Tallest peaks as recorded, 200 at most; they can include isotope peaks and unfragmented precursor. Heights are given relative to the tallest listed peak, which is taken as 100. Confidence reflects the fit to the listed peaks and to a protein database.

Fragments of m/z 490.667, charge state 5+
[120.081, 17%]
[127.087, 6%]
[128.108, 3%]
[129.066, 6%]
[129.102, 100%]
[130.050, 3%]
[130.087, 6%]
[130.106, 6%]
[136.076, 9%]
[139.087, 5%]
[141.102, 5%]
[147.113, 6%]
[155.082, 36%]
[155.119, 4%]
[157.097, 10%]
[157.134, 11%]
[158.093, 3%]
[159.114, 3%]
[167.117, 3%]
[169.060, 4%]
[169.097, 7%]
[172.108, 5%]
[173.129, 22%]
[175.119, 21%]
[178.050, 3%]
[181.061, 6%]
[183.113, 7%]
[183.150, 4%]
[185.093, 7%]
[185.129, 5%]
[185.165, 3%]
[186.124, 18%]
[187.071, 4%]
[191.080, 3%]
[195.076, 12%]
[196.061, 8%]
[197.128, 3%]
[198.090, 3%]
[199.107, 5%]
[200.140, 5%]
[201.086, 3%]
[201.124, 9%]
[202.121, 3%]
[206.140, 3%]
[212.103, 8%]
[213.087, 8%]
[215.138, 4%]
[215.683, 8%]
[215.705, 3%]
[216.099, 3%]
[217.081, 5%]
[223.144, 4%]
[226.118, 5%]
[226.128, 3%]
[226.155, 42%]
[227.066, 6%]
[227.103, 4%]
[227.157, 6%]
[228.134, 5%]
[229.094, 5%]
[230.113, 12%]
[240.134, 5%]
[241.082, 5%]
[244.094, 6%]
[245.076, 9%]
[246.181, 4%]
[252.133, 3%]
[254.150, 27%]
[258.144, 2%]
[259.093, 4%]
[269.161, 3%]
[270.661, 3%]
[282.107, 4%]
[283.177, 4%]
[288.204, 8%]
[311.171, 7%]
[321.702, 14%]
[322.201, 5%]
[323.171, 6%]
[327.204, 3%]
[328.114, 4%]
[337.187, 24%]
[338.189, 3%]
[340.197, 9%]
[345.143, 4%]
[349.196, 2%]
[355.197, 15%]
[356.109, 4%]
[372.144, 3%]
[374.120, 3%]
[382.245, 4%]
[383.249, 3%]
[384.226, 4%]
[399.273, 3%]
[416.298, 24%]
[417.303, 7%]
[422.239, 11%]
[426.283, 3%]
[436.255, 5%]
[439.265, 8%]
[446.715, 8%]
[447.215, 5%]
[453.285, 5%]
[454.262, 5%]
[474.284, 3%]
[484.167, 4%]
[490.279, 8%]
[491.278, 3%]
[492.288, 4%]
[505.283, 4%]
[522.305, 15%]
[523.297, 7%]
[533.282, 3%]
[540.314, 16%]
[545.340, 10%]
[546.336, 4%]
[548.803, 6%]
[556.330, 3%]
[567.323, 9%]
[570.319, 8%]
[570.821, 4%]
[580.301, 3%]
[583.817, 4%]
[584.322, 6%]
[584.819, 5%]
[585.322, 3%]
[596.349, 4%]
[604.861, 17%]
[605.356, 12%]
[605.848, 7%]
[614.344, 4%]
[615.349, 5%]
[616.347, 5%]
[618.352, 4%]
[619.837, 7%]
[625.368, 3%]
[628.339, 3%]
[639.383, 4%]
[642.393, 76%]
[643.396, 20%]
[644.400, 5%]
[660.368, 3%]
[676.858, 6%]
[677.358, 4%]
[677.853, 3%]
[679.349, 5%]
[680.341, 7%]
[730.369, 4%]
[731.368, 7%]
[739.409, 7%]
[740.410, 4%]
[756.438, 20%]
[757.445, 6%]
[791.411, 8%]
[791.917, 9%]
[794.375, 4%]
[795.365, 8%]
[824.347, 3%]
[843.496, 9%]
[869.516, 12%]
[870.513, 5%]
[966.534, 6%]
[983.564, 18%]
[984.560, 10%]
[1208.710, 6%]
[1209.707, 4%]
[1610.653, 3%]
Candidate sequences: {"GKPGVTVTQDEEPKNLNPEKLR": "very high"}
Calculated mass: 2448.2973 Da; Explained intensity: 42%; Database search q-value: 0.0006; Neutral mass: 2448.299 Da
Peak annotations: 158.09 (y1-NH3), 169.10 (b2-NH3), 175.12 (y1), 186.12 (b2), 200.14 (y3-NH3^2+), 240.13 (internal GVT-H2O), 254.15 (internal PGV), 258.14 (internal GVT), 270.66 (b6^2+), 283.18 (b3), 288.20 (y2), 321.70 (y5^2+), 322.20 (y5^2+ isotope), 323.17 (b4-NH3), 337.19 (internal EPK-H2O), 338.19 (internal EPK-H2O isotope), 340.20 (b4), 345.14 (internal TQD), 355.20 (internal EPK), 356.11 (internal DEE-H2O), 374.12 (internal DEE), 382.25 (internal KPGV), 399.27 (y3-NH3), 416.30 (y3), 417.30 (y3 isotope), 422.24 (b5-NH3), 439.27 (b5), 453.29 (internal PKNL), 492.29 (y8^2+), 522.31 (b6-H2O), 540.31 (b6), 545.34 (y4), 556.33 (y9^2+), 567.32 (internal PKNLN), 596.35 (y10-NH3^2+), 604.86 (y10^2+), 625.37 (y5-NH3), 639.38 (b7), 642.39 (y5), 643.40 (y5 isotope), 644.40 (y5 2nd isotope), 660.37 (y11-H2O^2+), 739.41 (y6-NH3), 740.41 (y6-NH3 isotope), 756.44 (y6), 757.45 (y6 isotope), 791.41 (y13^2+), 791.92 (y13^2+ isotope), 869.52 (y7), 870.51 (y7 isotope), 966.53 (y8-NH3), 983.56 (y8), 984.56 (y8 isotope), 1208.71 (y10), 1209.71 (y10 isotope)

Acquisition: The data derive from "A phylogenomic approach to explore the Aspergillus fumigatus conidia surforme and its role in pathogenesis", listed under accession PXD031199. Digestion: trypsin. What were the spectra measured on? Q Exactive HF.